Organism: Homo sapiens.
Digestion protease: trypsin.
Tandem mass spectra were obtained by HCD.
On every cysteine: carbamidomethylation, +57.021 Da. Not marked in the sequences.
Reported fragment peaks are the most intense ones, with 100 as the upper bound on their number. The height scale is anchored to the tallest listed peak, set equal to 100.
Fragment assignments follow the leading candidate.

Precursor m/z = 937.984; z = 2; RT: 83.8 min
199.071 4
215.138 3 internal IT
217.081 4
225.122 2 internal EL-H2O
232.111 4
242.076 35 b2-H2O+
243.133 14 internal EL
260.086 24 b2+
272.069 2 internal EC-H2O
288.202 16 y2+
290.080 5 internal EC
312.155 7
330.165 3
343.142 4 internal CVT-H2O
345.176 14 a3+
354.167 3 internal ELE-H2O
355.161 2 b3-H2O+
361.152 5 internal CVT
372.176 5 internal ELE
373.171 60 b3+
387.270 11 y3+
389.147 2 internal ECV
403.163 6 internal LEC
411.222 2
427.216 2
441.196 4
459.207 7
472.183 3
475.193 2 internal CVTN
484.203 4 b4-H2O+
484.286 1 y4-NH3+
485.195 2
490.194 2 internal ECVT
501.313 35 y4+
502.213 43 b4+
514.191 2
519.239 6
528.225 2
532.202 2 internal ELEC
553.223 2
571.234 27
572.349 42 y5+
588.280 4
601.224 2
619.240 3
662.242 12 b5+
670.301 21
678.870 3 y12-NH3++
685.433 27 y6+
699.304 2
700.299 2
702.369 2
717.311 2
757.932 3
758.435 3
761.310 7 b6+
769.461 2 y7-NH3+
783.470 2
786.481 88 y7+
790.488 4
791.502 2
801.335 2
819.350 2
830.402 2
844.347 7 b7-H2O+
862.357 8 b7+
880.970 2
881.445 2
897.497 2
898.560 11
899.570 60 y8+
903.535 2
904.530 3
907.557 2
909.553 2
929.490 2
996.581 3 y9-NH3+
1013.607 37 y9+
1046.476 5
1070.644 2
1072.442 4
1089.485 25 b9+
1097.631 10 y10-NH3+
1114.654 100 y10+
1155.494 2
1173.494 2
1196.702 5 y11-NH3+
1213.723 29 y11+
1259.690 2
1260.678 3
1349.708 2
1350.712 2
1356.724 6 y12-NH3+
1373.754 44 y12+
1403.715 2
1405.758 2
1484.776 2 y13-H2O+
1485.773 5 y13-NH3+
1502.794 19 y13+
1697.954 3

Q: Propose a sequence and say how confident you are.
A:
  (+43.01)-SELECVTNITLANVIR (very strong, 99%)

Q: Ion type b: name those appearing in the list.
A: b2, b3, b4, b5, b6, b7 and b9.